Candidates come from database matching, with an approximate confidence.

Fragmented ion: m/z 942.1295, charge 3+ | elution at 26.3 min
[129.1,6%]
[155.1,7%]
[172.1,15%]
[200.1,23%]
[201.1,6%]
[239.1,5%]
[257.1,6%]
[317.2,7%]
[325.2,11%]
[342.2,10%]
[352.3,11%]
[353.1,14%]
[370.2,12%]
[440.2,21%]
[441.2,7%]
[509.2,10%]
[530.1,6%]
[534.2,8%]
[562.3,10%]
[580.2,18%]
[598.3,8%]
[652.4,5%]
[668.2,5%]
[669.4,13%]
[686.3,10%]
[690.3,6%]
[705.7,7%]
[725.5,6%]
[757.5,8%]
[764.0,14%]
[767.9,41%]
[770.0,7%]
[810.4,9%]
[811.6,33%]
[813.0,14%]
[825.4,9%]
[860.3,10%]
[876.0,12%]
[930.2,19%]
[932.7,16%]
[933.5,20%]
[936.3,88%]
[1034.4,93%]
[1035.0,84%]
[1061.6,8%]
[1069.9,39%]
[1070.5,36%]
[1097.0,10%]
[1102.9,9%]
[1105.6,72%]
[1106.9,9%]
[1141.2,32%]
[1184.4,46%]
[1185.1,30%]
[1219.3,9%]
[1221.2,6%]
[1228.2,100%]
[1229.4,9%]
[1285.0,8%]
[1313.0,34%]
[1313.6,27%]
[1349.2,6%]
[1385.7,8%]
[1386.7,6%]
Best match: QAGLSSAAAPFSSDSPRPTHPSPQSSTR (confidence 0.90)
Modified residues: none
Theoretical neutral mass: 2823.3536 Da
Mass error: +4.6 ppm
Backbone bonds with an ion: 10 of 27
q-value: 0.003
Source protein: Calmodulin-regulated spectrin-associated protein 2 (Camsap2, Q8C1B1)
Species: Mus musculus
Precursor neutral mass: 2823.367 Da
Stretches of unproven order: Q1-A2, P10-S13, S15-R28
Interpreted peaks: 767.9 y14++, 825.4 y15++, 1034.4 y19++, 690.3 y19+++, 1069.9 y20++, 1105.6 y21++, 1141.2 y22++, 1184.4 y23++, 1228.2 y24++, 1285.0 y25++, 1313.0 y26++, 876.0 y26+++, 200.1 b2, 257.1 b3, 129.1 b3++, 370.2 b4, 686.3 b8, 757.5 b9, 1219.3 y24-H2O++, 239.1 b3-H2O, 352.3 b4-H2O, 353.1 b4-NH3, 440.2 b5-NH3, 668.2 b8-H2O, 669.4 b8-NH3, 172.1 a2, 342.2 a4, 936.3 precursor-H2O+++, 441.2 b5-NH3 iso1

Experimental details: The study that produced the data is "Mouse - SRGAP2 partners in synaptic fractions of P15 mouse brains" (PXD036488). Sample source (organism): Mus musculus. Recorded for this sample: strain: Swiss; material: brain synaptic membrane fraction; time: postnatal day 15; extract: co-immunoprecipitation, on-bead tryptic digest. Cleavage enzyme: trypsin. The fragmentation method was HCD, and the measurements were made on Orbitrap Fusion. Low-resolution MS/MS; allow 0.5 m/z on fragment masses.